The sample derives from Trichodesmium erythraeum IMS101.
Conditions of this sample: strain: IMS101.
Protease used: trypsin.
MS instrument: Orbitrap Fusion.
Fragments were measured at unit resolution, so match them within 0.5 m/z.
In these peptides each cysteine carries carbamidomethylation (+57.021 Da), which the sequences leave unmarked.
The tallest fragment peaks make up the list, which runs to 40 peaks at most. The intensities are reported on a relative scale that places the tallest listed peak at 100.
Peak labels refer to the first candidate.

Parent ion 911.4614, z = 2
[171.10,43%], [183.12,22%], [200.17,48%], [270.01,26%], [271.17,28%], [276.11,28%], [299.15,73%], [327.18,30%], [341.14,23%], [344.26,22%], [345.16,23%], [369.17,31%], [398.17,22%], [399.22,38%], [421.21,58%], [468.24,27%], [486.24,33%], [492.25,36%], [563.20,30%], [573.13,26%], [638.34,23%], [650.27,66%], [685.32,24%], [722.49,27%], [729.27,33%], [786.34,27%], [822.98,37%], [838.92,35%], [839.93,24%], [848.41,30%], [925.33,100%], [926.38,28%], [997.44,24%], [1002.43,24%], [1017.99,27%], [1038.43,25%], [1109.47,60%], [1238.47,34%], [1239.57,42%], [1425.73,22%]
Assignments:
y3: 421.21
y4: 492.25
y5: 563.20
y6: 650.27
y8: 925.33
y9: 1038.43
y10: 1109.47
y11: 1238.47
b2: 171.10
b3: 299.15
b4: 398.17
b5-NH3: 468.24
a3: 271.17
a7: 685.32
y8 13C: 926.38
Suggested sequence: VAQVSVEAIFQSAACNK
Confidence in the match: 99%
Modified residues: only the fixed ones; Molecular formula: C78H128N22O26S; Monoisotopic mass: 1820.9091 Da; Precursor error: -0.5 ppm; Matched intensity: 47%; Bond coverage: 11 of 16; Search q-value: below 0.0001; Protein: NmrA-like (Tery_1003, Q117E3); Position in protein: 180-196; Protein's organism: Trichodesmium erythraeum; Observed mass: 1820.908 Da; Residues whose order the peaks leave open: V1-A2, S5-V6, F10-Q11, C15-K17